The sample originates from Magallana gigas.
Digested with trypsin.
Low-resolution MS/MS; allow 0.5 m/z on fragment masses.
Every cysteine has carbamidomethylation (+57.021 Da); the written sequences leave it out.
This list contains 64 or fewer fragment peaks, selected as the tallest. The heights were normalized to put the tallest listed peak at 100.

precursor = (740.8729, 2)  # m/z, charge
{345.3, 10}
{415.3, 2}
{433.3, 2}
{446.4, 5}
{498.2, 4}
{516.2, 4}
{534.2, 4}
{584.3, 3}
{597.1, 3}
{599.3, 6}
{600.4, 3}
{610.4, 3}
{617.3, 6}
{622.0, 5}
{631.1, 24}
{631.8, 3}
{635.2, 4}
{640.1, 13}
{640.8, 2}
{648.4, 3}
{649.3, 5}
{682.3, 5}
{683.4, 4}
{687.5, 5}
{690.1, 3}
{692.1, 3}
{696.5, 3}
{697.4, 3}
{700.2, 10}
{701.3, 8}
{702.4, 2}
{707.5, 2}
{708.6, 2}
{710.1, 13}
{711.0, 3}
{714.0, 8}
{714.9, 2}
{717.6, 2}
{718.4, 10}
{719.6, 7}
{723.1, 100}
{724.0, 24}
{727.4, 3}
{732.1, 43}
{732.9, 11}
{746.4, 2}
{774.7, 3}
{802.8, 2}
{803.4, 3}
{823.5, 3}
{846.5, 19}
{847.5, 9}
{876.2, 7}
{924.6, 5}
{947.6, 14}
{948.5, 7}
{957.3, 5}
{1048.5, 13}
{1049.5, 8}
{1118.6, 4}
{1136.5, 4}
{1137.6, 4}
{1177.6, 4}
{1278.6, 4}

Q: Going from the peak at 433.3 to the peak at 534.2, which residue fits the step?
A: It works out to 100.9, which fits threonine (T) (residue mass 101.0).

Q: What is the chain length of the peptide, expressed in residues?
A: The peptide has 14 residues.

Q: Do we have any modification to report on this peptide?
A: No, none to report.

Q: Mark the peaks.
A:
345.3  y3 +PTK
446.4  y4 +T
648.4  y6 +TT
846.5  y8 +TP
947.6  y9 +T
1048.5  y10 +T
1177.6  y11 +E
1278.6  y12 +T
640.1  y12++
433.3  b4
534.2  b5 +T
635.2  b6 +T
1136.5  b11
727.4  y7-H2O
631.1  y12-H2O++
617.3  b6-H2O
718.4  b7-H2O
1118.6  b11-H2O
732.1  precursor-H2O++
847.5  y8 M+1
948.5  y9 M+1
1049.5  y10 M+1

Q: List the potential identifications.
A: TTTETTTPTTTPTK (very high)